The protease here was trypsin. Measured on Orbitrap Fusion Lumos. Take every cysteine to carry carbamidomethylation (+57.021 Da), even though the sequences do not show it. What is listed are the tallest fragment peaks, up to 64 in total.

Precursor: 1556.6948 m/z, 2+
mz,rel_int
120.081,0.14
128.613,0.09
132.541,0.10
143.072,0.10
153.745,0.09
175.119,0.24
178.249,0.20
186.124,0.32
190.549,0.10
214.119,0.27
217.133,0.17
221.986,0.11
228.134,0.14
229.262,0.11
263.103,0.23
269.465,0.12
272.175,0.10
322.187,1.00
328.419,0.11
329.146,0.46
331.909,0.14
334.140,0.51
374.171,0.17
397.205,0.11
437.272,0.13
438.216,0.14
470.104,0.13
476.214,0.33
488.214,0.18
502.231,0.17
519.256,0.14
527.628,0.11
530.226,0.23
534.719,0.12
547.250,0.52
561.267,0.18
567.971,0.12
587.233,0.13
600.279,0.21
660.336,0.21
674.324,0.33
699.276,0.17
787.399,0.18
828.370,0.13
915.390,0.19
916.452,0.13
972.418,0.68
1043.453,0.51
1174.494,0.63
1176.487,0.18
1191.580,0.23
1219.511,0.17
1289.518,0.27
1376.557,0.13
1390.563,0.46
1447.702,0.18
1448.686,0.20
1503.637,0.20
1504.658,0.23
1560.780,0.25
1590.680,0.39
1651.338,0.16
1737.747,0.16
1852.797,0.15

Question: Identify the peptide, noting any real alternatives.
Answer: {"NVDFALPFENNNFSLTDMAGSNNYDFR": 0.99}

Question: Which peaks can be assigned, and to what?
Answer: {"y2": 322.187, "y8": 972.418, "y10": 1174.494, "b5": 547.250, "y9": 1043.453, "internal-DFA": 334.140, "b3": 329.146, "y12": 1390.563, "y14": 1590.680, "b4": 476.214, "a2": 186.124, "y11": 1289.518, "b2": 214.119, "y1": 175.119, "b5-NH3": 530.226, "internal-DF": 263.103, "y4": 600.279, "b6": 660.336, "y7": 915.390, "internal-PFEN": 488.214, "internal-PFE": 374.171, "y15": 1737.747, "a5": 519.256, "imm F": 120.081, "y6": 828.370}